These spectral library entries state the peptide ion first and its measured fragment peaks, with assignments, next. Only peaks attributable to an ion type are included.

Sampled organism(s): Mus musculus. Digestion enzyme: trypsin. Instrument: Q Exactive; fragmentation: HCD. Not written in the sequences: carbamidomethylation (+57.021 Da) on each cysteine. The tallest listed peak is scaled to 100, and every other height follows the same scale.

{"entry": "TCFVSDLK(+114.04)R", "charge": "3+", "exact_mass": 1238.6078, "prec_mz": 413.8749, "x": [831.468, 732.401, 714.389, 645.370, 530.342, 508.222, 417.258, 409.154, 407.175, 265.674, 262.086, 234.091, 175.119, 120.081, 88.040, 86.097], "rel_int": [11.8, 58.5, 5.9, 14.0, 21.4, 9.1, 31.0, 27.3, 6.9, 3.2, 49.2, 17.4, 25.1, 100.0, 10.1, 66.9], "ion": ["y(6)+", "y(5)+", "y(5)-H2O+", "y(4)+", "y(3)+", "b(4)+", "y(2)+", "b(3)+", "int(CFV)", "y(3)++", "b(2)+", "a(2)+", "y(1)+", "Imm-F", "Imm-D", "Imm-L/I"]}
Confidence: 99%

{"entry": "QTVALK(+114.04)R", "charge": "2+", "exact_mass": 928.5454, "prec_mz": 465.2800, "x": [700.445, 601.377, 530.343, 456.274, 417.257, 400.230, 383.193, 312.155, 311.171, 301.192, 230.114, 213.087, 212.103, 202.118, 175.119, 171.112, 112.088, 101.071, 86.097, 84.045, 74.061, 72.081], "rel_int": [44.1, 76.5, 33.0, 100.0, 22.9, 2.8, 10.5, 13.2, 7.3, 5.5, 6.8, 5.5, 20.7, 6.6, 19.8, 3.0, 1.7, 14.2, 33.6, 11.1, 2.6, 54.4], "ion": ["y(5)+", "y(4)+", "y(3)+", "p-H2O++", "y(2)+", "y(2)-NH3+", "b(4)-NH3+", "b(3)-NH3+", "b(3)-H2O+", "y(4)++", "b(2)+", "b(2)-NH3+", "b(2)-H2O+", "a(2)+", "y(1)+", "int(VA)", "Imm-R-NH3", "a(1)+", "Imm-L/I", "Imm-Q-NH3", "Imm-T", "Imm-V"]}
Confidence: 99%